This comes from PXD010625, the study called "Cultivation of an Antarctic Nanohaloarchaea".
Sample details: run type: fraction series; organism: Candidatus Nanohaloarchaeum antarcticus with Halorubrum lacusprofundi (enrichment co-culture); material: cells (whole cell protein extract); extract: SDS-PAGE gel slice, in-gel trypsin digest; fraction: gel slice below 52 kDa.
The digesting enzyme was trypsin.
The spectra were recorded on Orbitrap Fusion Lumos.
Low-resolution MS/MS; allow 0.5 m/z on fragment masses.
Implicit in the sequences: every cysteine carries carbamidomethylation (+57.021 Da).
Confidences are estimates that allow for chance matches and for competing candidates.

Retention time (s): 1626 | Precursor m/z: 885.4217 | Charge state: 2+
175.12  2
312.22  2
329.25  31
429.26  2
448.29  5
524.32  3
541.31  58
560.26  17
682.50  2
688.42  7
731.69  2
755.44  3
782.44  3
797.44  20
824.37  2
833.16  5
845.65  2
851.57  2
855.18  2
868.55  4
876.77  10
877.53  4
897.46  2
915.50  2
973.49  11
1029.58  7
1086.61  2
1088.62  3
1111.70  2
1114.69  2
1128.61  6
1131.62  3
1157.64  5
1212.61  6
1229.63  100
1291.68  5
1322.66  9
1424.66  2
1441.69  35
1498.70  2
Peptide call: SGFRPHDAVFDPDGPR (99%)
Modifications: none
Molecular formula: C78H112N24O24
Theoretical neutral mass: 1768.8281 Da
Share of listed intensity explained: 79%
Measured neutral mass: 1768.829 Da
Matched peaks:
y1	175.12
y3-NH3	312.22
y3	329.25
b4	448.29
y5-NH3	524.32
y5	541.31
b6	682.50
b7	797.44
b8-NH3	851.57
b8	868.55
precursor-H2O++	876.77
y9	973.49
a10	1086.61
y10	1088.62
b10	1114.69
b11-NH3	1212.61
b11	1229.63
y12	1322.66
b13-NH3	1424.66
b13	1441.69
b14	1498.70